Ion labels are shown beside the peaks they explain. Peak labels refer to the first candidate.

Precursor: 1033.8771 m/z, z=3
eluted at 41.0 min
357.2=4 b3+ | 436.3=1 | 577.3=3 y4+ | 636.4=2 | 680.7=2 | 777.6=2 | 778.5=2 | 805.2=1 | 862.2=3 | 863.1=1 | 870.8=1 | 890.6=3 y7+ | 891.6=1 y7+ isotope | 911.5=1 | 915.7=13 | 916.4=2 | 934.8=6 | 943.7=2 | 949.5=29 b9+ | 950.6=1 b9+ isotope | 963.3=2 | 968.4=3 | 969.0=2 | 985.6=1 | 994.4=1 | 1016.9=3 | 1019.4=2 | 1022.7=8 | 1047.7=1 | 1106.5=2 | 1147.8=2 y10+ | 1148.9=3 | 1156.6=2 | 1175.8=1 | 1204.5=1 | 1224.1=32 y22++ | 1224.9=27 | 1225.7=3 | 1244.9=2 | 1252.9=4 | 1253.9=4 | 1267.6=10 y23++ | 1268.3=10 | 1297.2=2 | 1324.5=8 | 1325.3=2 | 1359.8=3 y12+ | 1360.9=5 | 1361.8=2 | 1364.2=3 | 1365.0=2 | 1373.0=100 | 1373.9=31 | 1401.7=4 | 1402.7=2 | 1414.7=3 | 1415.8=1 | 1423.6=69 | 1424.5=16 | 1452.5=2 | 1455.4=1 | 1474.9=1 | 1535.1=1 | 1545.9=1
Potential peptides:
1. [+57.0215]-VVTPLSPPTNLHLEANPDTGVLTVSWER - 40%
Neutral mass: 3098.609 Da

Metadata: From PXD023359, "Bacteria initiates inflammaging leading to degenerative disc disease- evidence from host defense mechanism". This one is from Homo sapiens. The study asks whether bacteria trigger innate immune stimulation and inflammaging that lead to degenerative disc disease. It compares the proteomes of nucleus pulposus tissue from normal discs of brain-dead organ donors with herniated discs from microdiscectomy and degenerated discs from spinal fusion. Cleaved with trypsin. Spectra were acquired by CID fragmentation; the instrument was LTQ Orbitrap Velos. Fragment masses are of low resolution, good to about 0.5 m/z.